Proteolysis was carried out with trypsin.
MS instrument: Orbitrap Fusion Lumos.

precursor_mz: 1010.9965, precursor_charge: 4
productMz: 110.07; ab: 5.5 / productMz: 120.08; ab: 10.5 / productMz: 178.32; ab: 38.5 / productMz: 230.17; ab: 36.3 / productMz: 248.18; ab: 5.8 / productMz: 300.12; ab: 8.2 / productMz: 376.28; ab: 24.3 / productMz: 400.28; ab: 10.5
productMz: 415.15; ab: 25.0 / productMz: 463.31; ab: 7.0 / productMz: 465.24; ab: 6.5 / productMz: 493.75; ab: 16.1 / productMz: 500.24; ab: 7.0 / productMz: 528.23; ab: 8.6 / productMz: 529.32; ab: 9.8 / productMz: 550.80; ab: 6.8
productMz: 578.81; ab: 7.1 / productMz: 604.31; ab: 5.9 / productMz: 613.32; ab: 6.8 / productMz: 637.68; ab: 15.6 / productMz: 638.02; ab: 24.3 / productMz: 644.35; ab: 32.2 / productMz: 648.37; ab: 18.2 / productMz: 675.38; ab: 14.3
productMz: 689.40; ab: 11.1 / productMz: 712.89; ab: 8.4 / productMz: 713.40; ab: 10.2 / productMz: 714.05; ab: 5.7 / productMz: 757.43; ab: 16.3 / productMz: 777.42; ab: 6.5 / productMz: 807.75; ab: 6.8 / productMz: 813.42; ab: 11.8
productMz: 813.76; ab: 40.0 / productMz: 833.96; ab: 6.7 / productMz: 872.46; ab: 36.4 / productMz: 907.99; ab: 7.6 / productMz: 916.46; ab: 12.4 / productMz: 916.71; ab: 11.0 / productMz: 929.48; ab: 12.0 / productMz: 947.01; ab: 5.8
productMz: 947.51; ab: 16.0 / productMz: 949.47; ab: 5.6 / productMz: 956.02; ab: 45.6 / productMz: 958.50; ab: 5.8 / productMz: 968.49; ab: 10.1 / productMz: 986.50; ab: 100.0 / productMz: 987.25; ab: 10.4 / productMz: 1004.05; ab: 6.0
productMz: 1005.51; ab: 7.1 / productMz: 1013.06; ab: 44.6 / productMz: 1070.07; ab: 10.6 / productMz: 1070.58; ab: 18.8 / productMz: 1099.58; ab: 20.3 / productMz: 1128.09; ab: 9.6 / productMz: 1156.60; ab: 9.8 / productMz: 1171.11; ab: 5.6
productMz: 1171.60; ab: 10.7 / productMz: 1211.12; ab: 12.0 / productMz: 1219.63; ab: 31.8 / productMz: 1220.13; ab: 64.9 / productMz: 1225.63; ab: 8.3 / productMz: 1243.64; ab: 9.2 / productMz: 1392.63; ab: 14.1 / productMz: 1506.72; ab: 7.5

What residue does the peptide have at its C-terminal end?
It is lysine (K).

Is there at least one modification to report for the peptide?
Yes. The peptide carries the following: a TMT 6/10/11-plex tag on the N-terminus, methylthio (MMTS) blocking on C12, phosphorylation on S26 and a TMT 6/10/11-plex tag on K33.

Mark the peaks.
y1 +K[TMT6plex] = 376.28 | y2 +S = 463.31 | y4 +PE = 689.40 | y8 = 1225.63 | y8++ = 613.32 | y10+++ +PA = 465.24 | b2 +[TMT6plex]-GL = 400.28 | b3 +E = 529.32 | b4 +D = 644.35 | b5 +L = 757.43 | b6 +D = 872.46 | b7 +G = 929.48 | b8 +G = 986.50 | b9 +L = 1099.58 | b10 +G = 1156.60 | b11 +S = 1243.64 | b12 +C[Methylthio] = 1392.63 | y8-H2O++ = 604.31 | y10-H3PO4++ = 648.37 | y11-H3PO4++ = 712.89 | y12-H3PO4++ = 777.42 | y13-H3PO4++ = 833.96 | y15-H3PO4++ = 956.02 | y17-H3PO4++ = 1070.07 | y19-H3PO4++ = 1171.11 | y20-H3PO4++ = 1219.63 | b8-H2O = 968.49 | a8 = 958.50 | int. PSD = 300.12 | int. PSDD = 415.15 | int. PSDDL = 528.23 | Imm-F = 120.08 | whole tag = 230.17 | y11-H3PO4++ M+1 = 713.40 | y17-H3PO4++ M+1 = 1070.58 | y19-H3PO4++ M+1 = 1171.60 | y20-H3PO4++ M+1 = 1220.13

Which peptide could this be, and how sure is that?
[TMT6plex]-GLEDLDGGLGSC[Methylthio]LPSDDLPFLEEPAS[Phospho]GRRPESK[TMT6plex]
Confidence: 90%

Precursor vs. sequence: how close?
By calculation the m/z is 1010.9901, which means an error of +6.3 ppm.

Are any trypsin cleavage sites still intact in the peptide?
The count is 1, after R28.

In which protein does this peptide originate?
Junctional sarcoplasmic reticulum protein 1 (Jsrp1, M0QWR3), residues 5 to 37.